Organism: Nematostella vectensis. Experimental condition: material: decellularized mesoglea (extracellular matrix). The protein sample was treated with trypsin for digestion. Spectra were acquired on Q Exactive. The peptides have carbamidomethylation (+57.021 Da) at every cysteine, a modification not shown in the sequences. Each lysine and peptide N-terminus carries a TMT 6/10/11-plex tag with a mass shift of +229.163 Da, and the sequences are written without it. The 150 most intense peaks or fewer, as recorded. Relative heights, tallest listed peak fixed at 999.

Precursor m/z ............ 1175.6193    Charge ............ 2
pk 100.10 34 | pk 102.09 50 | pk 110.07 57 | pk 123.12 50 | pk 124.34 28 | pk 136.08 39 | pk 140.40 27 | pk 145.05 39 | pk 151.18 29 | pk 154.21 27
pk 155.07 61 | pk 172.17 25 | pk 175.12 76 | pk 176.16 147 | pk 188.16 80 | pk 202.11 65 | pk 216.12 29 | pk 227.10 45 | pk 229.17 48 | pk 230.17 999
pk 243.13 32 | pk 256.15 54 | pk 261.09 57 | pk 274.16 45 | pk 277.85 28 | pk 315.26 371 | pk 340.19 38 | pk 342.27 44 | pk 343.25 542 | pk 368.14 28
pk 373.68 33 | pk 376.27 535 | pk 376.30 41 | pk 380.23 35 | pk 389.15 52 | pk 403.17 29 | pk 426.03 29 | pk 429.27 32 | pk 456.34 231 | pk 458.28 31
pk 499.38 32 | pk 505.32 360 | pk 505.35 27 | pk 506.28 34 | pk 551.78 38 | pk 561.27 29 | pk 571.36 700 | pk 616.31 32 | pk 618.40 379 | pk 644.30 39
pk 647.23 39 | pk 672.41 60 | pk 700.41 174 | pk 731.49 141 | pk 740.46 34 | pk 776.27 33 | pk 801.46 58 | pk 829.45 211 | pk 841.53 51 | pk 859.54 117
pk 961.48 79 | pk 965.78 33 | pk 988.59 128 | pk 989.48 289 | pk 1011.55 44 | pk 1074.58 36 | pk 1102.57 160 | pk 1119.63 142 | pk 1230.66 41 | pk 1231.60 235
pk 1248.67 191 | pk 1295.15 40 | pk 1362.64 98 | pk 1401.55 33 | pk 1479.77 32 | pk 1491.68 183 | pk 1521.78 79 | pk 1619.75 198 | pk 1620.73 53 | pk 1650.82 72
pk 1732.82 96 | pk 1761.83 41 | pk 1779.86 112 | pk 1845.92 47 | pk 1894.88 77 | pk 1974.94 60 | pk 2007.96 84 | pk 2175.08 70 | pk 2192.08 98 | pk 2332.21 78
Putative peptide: IIDEECIEMEQIIEK - almost certain
Modifications: only the fixed ones; Elemental formula: C96[13C]8H174N20[15N]2O34S2; Calculated monoisotopic mass: 2349.2213 Da; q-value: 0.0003; Observed mass: 2349.224 Da; Order not shown by the fragments: none
Annotated peaks: [(230.17, "tag ion"), (571.36, "b3+"), (343.25, "b1+"), (376.27, "y1+"), (618.40, "y3+"), (315.26, "a1+"), (505.32, "y2+"), (989.48, "b6+"), (1231.60, "b8+"), (456.34, "b2+"), (829.45, "b5+"), (1619.75, "b11+"), (1248.67, "y8+"), (1491.68, "b10+"), (700.41, "b4+"), (1102.57, "b7+"), (1119.63, "y7+"), (731.49, "y4+"), (988.59, "y6+"), (859.54, "y5+"), (1779.86, "y12+"), (1362.64, "b9+"), (1732.82, "b12+"), (2007.96, "y14+"), (1521.78, "y10+"), (961.48, "a6+"), (1894.88, "y13+"), (1650.82, "y11+"), (1974.94, "b14+"), (672.41, "a4+"), (801.46, "a5+"), (261.09, "EM internal"), (389.15, "MEQ internal"), (841.53, "y5-H2O+"), (1845.92, "b13+"), (1230.66, "y8-H2O+"), (243.13, "IE internal"), (403.17, "ECI internal")]